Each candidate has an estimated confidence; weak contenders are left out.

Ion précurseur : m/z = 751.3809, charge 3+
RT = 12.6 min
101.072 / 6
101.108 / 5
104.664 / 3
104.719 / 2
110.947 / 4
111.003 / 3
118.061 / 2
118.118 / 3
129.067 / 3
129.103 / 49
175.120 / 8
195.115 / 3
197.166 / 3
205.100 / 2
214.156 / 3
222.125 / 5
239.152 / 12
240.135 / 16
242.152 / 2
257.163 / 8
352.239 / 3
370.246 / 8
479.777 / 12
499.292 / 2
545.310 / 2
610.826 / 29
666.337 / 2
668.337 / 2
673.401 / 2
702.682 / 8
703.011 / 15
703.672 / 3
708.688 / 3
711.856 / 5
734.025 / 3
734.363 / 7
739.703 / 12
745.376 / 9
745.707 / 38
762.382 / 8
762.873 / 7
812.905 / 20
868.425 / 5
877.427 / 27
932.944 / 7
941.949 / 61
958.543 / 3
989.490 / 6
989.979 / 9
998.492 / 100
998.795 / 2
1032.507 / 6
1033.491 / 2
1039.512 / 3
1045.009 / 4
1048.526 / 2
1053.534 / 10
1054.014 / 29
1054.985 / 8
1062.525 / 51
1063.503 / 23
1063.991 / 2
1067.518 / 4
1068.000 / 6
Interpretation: KQIEETTSDFDREKLQER
Posterior probability: 0.99
PTMs: none | Calculated monoisotopic mass: 2251.1081 Da | Explained intensity: 71% | Bonds covered: 13 of 17 | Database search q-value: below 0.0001 | Species: Acididesulfobacillus acetoxydans | Observed mass: 2251.121 Da | Order taken from the database: F10-D11, R12-E13, L15-E17
Peak assignments:
m/z 101.072: imm Q
m/z 101.108: a1
m/z 175.120: y1
m/z 214.156: int. QI-CO
m/z 239.152: b2-H2O
m/z 240.135: b2-NH3
m/z 242.152: int. QI
m/z 257.163: b2
m/z 352.239: b3-H2O
m/z 370.246: b3
m/z 479.777: y7^2+
m/z 499.292: b4
m/z 545.310: y4
m/z 610.826: y9^2+
m/z 668.337: y10^2+
m/z 673.401: y5
m/z 708.688: y17^3+
m/z 711.856: y11^2+
m/z 745.376: precursor-H2O^3+
m/z 745.707: precursor-NH3^3+
m/z 762.382: y12^2+
m/z 812.905: y13^2+
m/z 868.425: y14-H2O^2+
m/z 877.427: y14^2+
m/z 932.944: y15-H2O^2+
m/z 941.949: y15^2+
m/z 958.543: y7
m/z 989.490: y16-H2O^2+
m/z 989.979: y16-NH3^2+
m/z 998.492: y16^2+
m/z 1039.512: b17^2+
m/z 1054.014: y17-NH3^2+
m/z 1062.525: y17^2+

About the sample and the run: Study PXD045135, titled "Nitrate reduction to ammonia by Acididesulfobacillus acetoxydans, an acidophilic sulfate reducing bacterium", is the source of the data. Material from Acididesulfobacillus acetoxydans was analysed. Sample conditions: strain: DSM 29876; material: cells; medium: anoxic basal medium with glycerol and yeast extract; time: mid-exponential phase; treatment: nitrate as electron acceptor (20 mM nitrate). Protein digestion was performed with trypsin. Mass spectrometer Orbitrap Exploris 480, fragmentation HCD.